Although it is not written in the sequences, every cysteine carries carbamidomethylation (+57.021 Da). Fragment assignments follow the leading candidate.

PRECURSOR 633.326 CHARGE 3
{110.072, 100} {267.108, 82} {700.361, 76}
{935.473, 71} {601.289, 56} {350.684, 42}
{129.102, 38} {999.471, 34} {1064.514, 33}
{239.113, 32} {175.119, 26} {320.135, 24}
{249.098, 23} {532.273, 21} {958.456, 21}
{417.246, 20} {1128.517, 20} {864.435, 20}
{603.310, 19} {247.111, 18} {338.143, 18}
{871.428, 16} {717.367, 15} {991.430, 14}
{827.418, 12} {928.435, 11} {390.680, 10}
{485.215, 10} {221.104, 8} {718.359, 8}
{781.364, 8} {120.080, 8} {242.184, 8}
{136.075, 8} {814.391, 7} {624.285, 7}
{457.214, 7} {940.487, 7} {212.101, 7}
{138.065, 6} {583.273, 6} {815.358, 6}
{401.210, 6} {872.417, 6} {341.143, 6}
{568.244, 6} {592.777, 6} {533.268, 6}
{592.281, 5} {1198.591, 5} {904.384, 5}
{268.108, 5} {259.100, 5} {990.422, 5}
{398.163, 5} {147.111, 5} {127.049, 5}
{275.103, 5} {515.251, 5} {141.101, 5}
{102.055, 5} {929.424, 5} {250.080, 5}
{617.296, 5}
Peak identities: imm E at 102.06, y1 at 175.12, b2 at 242.18, int(PNE) at 341.14, y6^2 at 350.68, int(PNEG) at 398.16, y3 at 417.25, y4-NH3 at 515.25, y4 at 532.27, y5 at 603.31, y6 at 700.36, y7 at 814.39, b8 at 827.42, y8 at 871.43, y9 at 958.46, b12 at 1198.59
Leading candidate: LKTSPNEGLSGNPADLER - 99%
Theoretical neutral mass: 1896.9541 Da
Share of listed intensity explained: 27%
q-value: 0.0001
Order taken from the database: L1-K2, T3-G8, L16-E17
Further peaks fit a co-eluting peptide: HEAFM(ox)PFSAGR, charge 2, m/z 633.29; its peaks: b2 at 267.11, b3 at 338.14, b4 at 485.22, y7 at 781.36, y8 at 928.44, y9 at 999.47, y10 at 1128.52

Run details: The analysed material came from Mus musculus. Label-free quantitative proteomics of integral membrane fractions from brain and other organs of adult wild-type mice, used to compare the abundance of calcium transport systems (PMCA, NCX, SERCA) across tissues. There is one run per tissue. The sample: genotype: wild type; material: intestine; extract: integral membrane fraction (carbonate-extracted); time: adult. Proteolysis: trypsin.